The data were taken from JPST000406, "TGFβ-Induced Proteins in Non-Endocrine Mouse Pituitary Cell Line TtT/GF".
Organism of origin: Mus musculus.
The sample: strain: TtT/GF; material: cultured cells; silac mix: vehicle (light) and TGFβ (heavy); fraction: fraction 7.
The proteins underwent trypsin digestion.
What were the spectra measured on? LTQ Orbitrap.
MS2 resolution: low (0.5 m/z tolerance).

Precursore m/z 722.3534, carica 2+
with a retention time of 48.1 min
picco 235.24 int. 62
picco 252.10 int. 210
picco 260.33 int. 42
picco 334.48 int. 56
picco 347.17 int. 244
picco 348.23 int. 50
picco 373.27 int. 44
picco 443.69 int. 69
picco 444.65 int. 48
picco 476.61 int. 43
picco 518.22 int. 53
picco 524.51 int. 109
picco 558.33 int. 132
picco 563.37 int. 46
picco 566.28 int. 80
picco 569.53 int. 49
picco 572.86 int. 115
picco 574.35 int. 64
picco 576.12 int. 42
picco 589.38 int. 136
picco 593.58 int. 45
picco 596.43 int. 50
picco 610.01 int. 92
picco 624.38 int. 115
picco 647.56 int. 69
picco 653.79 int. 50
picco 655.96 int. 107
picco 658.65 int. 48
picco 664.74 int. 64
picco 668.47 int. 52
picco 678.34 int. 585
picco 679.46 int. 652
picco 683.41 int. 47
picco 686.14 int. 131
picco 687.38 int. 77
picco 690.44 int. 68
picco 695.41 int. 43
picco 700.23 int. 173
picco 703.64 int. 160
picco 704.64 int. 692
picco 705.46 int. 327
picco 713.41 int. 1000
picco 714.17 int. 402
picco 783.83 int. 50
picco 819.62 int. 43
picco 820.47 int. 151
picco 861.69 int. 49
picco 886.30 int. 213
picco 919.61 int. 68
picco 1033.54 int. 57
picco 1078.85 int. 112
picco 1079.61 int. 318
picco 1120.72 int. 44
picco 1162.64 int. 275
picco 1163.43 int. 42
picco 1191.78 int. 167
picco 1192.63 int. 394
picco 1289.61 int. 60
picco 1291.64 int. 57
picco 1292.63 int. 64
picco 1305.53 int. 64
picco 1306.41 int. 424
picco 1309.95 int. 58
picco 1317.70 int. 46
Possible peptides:
- HNLC(+57.02)VVYFEEK(+6.02), 99%
Modified residues: carbamidomethylation on C4 and a heavy SILAC label on K11
Calculated monoisotopic mass: 1442.6960 Da
Explained intensity: 41%
Cleavages seen: 9 of 10
Protein: Protein O-mannosyl-transferase TMTC3 (Tmtc3, Q8BRH0)
Protein positions: 780-790
Taxon: Mus musculus
Precursor neutral mass: 1442.692 Da
Stretches of unproven order: V6-Y7
Peak annotations:
mz,ion
235.24,b2-NH3
252.10,b2
347.17,b3-H2O
558.33,y4
596.43,a5
624.38,b5
695.41,a6
713.41,precursor-H2O++
820.47,y6
886.30,b7
919.61,y7
1033.54,b8
1079.61,y8
1162.64,b9
1192.63,y9
1289.61,y10-NH3
1291.64,b10
1306.41,y10